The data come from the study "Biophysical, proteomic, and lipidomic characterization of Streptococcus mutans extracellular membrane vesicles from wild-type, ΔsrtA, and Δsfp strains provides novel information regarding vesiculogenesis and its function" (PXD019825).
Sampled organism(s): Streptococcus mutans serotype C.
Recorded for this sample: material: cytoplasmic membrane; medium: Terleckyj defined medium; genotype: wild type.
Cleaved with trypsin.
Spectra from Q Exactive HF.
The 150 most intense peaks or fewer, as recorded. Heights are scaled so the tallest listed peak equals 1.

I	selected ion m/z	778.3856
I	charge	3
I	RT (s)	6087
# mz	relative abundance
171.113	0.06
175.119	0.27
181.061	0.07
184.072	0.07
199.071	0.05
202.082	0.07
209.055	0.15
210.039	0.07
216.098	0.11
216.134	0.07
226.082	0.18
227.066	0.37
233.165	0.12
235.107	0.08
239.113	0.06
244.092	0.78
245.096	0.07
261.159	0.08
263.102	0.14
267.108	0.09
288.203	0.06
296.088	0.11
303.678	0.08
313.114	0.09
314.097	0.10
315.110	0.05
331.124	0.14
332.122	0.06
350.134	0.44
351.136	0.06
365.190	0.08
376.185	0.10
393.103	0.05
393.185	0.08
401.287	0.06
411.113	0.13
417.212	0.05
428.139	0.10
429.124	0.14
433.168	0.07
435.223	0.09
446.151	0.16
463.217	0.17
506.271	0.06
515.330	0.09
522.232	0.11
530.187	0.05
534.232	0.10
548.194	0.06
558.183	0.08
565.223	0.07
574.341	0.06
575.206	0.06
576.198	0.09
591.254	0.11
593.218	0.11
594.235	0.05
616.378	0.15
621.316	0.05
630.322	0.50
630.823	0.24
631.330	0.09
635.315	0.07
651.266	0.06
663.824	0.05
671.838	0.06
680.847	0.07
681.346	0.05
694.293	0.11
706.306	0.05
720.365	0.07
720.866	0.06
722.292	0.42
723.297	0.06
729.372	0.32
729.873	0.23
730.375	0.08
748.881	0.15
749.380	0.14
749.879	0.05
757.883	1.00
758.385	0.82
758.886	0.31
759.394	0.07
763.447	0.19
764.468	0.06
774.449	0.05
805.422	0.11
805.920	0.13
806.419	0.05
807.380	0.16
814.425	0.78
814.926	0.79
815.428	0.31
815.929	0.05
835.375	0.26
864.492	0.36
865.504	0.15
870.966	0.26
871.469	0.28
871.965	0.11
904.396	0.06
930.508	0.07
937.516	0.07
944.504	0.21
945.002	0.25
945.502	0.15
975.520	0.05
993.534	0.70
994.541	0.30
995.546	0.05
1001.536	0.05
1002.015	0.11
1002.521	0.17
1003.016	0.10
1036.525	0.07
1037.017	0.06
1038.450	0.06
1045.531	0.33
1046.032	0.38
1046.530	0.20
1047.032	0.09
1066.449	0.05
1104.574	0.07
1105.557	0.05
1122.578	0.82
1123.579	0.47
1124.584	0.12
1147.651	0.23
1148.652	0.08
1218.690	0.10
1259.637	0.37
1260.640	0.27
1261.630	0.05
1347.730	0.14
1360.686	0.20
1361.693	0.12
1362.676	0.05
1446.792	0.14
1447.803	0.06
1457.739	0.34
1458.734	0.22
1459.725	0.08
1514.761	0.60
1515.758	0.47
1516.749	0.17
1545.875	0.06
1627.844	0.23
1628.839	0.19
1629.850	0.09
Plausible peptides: {"DQSDFILGPTHEETFTNLIR": 0.99}
Modifications: none
Theoretical neutral mass: 2332.1335 Da
Precursor mass error: +0.6 ppm
Explained intensity: 81%
Bonds covered: 18 of 19
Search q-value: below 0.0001
Protein: Proline--tRNA ligase (proS, Q8DSJ9)
Protein positions: 100-119
Protein's organism: Streptococcus mutans
Measured neutral mass: 2332.135 Da
Residues whose order the peaks leave open: D1-Q2
Fragment annotation: 171.113 is LG internal, 175.119 is y1, 216.098 is a2, 226.082 is b2-H2O, 227.066 is b2-NH3, 233.165 is FI-CO internal, 235.107 is DF-CO internal, 239.113 is TH internal, 244.092 is b2, 245.096 is b2 iso1, 261.159 is FI internal, 263.102 is DF internal, 267.108 is HE internal, 288.203 is y2, 313.114 is b3-H2O, 314.097 is b3-NH3, 331.124 is b3, 332.122 is SDF-H2O internal, 350.134 is SDF internal, 351.136 is SDF internal iso1, 376.185 is DFI internal, 393.185 is GPTH internal, 401.287 is y3, 428.139 is b4-H2O, 429.124 is b4-NH3, 446.151 is b4, 463.217 is SDFI internal, 515.330 is y4, 565.223 is a5, 575.206 is b5-H2O, 576.198 is b5-NH3, 593.218 is b5, 616.378 is y5, 621.316 is y10-H2O^2, 630.322 is y10^2, 630.823 is y10^2 iso1, 631.330 is y10^2 iso2, 671.838 is y11-H2O^2, 680.847 is y11^2, 681.346 is y11^2 iso1, 706.306 is b6, 720.365 is y12-H2O^2, 720.866 is y12-H2O^2 iso1, 729.372 is y12^2, 729.873 is y12^2 iso1, 730.375 is y12^2 iso2, 748.881 is y13-H2O^2, 749.380 is y13-H2O^2 iso1, 749.879 is y13-H2O^2 iso2, 757.883 is y13^2, 758.385 is y13^2 iso1, 758.886 is y13^2 iso2, 759.394 is y13^2 iso3, 763.447 is y6, 805.422 is y14-H2O^2, 805.920 is y14-NH3^2, 806.419 is y14-NH3^2 iso1, 814.425 is y14^2, 814.926 is y14^2 iso1, 815.428 is y14^2 iso2, 815.929 is y14^2 iso3, 864.492 is y7, 870.966 is y15^2, 871.469 is y15^2 iso1, 871.965 is y15^2 iso2, 944.504 is y16^2, 945.002 is y16^2 iso1, 945.502 is y16^2 iso2, 975.520 is y8-H2O, 993.534 is y8, 994.541 is y8 iso1, 995.546 is y8 iso2, 1002.015 is y17^2, 1002.521 is y17^2 iso1, 1003.016 is y17^2 iso2, 1036.525 is y18-H2O^2, 1045.531 is y18^2, 1046.032 is y18^2 iso1, 1046.530 is y18^2 iso2, 1047.032 is y18^2 iso3, 1104.574 is y9-H2O, 1105.557 is y9-NH3, 1122.578 is y9, 1123.579 is y9 iso1, 1124.584 is y9 iso2, 1259.637 is y10, 1260.640 is y10 iso1, 1360.686 is y11, 1361.693 is y11 iso1, 1457.739 is y12, 1458.734 is y12 iso1, 1459.725 is y12 iso2, 1514.761 is y13, 1515.758 is y13 iso1, 1516.749 is y13 iso2, 1627.844 is y14, 1628.839 is y14 iso1, 1629.850 is y14 iso2